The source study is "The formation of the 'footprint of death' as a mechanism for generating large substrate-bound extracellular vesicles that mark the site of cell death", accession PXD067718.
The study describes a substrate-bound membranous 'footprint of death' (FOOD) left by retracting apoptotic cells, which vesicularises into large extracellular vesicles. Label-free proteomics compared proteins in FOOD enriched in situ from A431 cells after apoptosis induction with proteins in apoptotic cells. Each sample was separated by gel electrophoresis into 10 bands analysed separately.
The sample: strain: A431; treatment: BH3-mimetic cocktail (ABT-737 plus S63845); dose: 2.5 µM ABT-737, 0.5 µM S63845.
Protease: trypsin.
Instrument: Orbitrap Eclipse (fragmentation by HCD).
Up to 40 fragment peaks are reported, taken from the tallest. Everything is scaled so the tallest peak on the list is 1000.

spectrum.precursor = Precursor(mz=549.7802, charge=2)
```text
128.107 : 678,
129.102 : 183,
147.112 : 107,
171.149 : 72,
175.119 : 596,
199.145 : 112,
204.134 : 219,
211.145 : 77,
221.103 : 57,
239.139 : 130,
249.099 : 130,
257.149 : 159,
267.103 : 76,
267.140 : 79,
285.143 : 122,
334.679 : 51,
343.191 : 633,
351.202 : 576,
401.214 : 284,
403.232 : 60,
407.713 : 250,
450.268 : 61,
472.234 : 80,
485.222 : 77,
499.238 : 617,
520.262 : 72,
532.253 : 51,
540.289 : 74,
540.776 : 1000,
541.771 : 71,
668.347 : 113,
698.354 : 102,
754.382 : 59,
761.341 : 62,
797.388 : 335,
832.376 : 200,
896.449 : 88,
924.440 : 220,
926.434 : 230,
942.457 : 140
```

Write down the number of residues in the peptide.
It has 8 residues.

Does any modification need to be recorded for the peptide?
Yes. Modification entry: acetylation on the N-terminus.

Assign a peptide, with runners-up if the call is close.
[Acetyl]-LEEQRPER 0.85

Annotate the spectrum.
a(1) 128.107 | y(1) 175.119 | a(2) 257.149 | b(2) 285.143 | y(5)-NH3++ 334.679 | y(5)++ 343.191 | y(3) 401.214 | y(6)++ 407.713 | y(7)++ 472.234 | y(4)-NH3 540.289 | precursor-H2O++ 540.776 | y(5)-NH3 668.347 | b(5) 698.354 | y(6)-NH3 797.388 | a(7) 896.449 | b(7) 924.440 | y(7)-NH3 926.434

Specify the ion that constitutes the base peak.
m/z 540.776 = precursor-H2O++; the whole peptide after loss of water.

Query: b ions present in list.
b2, b5 and b7.

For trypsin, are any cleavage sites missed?
There are none.

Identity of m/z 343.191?
The peak at m/z 343.191 comes from y(5)++, that is, the last 5 residues (QRPER), charge 2+.